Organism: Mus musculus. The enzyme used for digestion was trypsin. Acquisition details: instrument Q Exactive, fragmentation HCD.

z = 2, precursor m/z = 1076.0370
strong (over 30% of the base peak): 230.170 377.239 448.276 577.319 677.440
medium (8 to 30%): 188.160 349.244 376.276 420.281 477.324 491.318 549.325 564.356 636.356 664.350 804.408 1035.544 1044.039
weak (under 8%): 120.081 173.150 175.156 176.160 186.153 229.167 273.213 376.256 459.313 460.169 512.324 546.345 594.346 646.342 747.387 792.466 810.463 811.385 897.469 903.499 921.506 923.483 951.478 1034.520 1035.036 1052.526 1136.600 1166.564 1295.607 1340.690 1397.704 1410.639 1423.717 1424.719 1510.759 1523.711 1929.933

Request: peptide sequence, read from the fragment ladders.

Precursor m/z = 1076.0370, charge = 2+, neutral mass = 2150.059 Da.

y-ion ladder, read starting at the C-terminus, from H2O plus a proton (19.018):
y1 376.276: +357.258 = K(+229.16)
y2 477.324: +101.048 = T
y3 564.356: +87.032 = S
y4 677.440: +113.084 = L/I
y5 792.466: +115.026 = D
y6 921.506: +129.040 = E
y7 1035.544: +114.038 = N
y8 1136.600: +101.056 = T
y10 1340.690: +204.090 = a mass that would fit F + G
Last y -> MH+ (whole peptide): 810.38 = an unassigned stretch

b series, N-terminal end first, starting from the mass of a proton (1.007):
b1 377.239: +376.232 = F with the terminal +229.16
b2 448.276: +71.037 = A
b3 577.319: +129.043 = E
b4 664.350: +87.031 = S
b5 811.385: +147.035 = M(+15.99)

From these steps alone: (tmt)-FAESM(ox)[204.090 Da]TNEDLSTK(tmt). L = Leu or Ile.

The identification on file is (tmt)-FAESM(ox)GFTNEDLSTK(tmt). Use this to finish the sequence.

GF weighs 204.090, for the gap of 204.090.
Peptide mass: 2150.061 Da (calculated).

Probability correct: 99%
Annotation: 120.08 = imm F; 230.17 = intact tag; 349.24 = a1; 376.28 = y1; 377.24 = b1; 420.28 = a2; 448.28 = b2; 459.31 = y2-H2O; 460.17 = internal TNED; 477.32 = y2; 546.35 = y3-H2O; 549.33 = a3; 564.36 = y3; 577.32 = b3; 636.36 = a4; 646.34 = b4-H2O; 664.35 = b4; 677.44 = y4; 747.39 = b5-CH4SO; 792.47 = y5; 804.41 = b6-CH4SO; 811.39 = b5; 903.50 = y6-H2O; 921.51 = y6; 951.48 = b7-CH4SO; 1035.54 = y7; 1044.04 = precursor-CH4SO 2+; 1052.53 = b8-CH4SO; 1136.60 = y8; 1166.56 = b9-CH4SO; 1295.61 = b10-CH4SO; 1340.69 = y10; 1410.64 = b11-CH4SO; 1510.76 = y12-CH4SO